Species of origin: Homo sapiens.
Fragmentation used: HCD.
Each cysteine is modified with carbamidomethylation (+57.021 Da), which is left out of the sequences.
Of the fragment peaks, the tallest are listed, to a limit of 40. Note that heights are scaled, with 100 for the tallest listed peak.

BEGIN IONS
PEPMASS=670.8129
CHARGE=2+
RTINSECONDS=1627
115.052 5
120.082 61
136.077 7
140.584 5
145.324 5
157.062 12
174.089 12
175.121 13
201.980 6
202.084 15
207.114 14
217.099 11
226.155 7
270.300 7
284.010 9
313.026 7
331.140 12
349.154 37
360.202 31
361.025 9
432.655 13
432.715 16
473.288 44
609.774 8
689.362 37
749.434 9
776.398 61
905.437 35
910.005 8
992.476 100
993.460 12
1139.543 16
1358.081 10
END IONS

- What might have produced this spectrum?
  NSFSESSELGQR
Certainty: 0.99

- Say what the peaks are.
  immonium F = 120.082 | a2 = 174.089 | y1 = 175.121 | b2 = 202.084 | b3-H2O = 331.140 | b3 = 349.154 | y3 = 360.202 | y4 = 473.288 | y6 = 689.362 | y7 = 776.398 | y8 = 905.437 | y9 = 992.476 | y10 = 1139.543

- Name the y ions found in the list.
  y1, y3, y4, y6, y7, y8, y9 and y10.

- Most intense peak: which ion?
  You are looking at y9 at m/z 992.476, which corresponds to the last 9 residues (SESSELGQR), charge 1+.